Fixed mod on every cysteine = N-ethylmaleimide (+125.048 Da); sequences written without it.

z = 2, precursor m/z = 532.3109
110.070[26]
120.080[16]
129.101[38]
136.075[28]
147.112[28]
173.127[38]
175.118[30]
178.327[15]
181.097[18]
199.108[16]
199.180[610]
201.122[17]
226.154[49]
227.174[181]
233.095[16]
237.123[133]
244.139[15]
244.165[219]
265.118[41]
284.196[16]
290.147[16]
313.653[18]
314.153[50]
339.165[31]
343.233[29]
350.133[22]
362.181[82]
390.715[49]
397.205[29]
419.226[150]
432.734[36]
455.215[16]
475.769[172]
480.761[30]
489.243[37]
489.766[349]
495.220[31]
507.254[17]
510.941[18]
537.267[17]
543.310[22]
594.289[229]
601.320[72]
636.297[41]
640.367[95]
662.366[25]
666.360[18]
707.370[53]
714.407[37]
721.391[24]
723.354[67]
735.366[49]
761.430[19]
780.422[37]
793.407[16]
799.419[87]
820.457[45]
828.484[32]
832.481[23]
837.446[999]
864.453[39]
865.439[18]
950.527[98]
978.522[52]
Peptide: LLGGT[Dehydrated]PAEVPK
Certainty: 90%
Modified residues: dehydration on T5; Calculated mass: 1062.6073 Da; Explained intensity: 59%; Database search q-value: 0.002; Protein: RHTO0S11e00980g1_1 (RHTO0S_11e00980g, A0A061B6G0); Species: Rhodotorula toruloides
Identified fragments:
110.070[26] = n/a
120.080[16] = n/a
129.101[38] = y1-H2O
136.075[28] = n/a
147.112[28] = y1
173.127[38] = n/a
175.118[30] = n/a
178.327[15] = n/a
181.097[18] = internal-T[Dehydrated]P
199.108[16] = n/a
199.180[610] = a2
201.122[17] = n/a
226.154[49] = y2-H2O
227.174[181] = b2
233.095[16] = n/a
237.123[133] = n/a
244.139[15] = n/a
244.165[219] = y2
265.118[41] = n/a
284.196[16] = b3
290.147[16] = n/a
313.653[18] = n/a
314.153[50] = n/a
339.165[31] = n/a
343.233[29] = y3
350.133[22] = n/a
362.181[82] = n/a
390.715[49] = y8 2+
397.205[29] = internal-PAEV
419.226[150] = y9 2+
432.734[36] = n/a
455.215[16] = n/a
475.769[172] = y10 2+
480.761[30] = n/a
489.243[37] = n/a
489.766[349] = n/a
495.220[31] = n/a
507.254[17] = n/a
510.941[18] = n/a
537.267[17] = n/a
543.310[22] = y5
594.289[229] = n/a
601.320[72] = n/a
636.297[41] = n/a
640.367[95] = y6
662.366[25] = n/a
666.360[18] = n/a
707.370[53] = n/a
714.407[37] = n/a
721.391[24] = b8
723.354[67] = n/a
735.366[49] = n/a
761.430[19] = n/a
780.422[37] = y8
793.407[16] = n/a
799.419[87] = n/a
820.457[45] = b9
828.484[32] = n/a
832.481[23] = n/a
837.446[999] = y9
864.453[39] = n/a
865.439[18] = n/a
950.527[98] = y10
978.522[52] = n/a

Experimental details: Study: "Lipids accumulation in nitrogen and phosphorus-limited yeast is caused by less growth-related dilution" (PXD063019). Species listed for the study: Yarrowia lipolytica and Rhodotorula toruloides. The sample: strain: IFO0880; material: cells; method: label-free data-dependent acquisition, Orbitrap Fusion Lumos. The protease used was trypsin. Precursors were fragmented using HCD.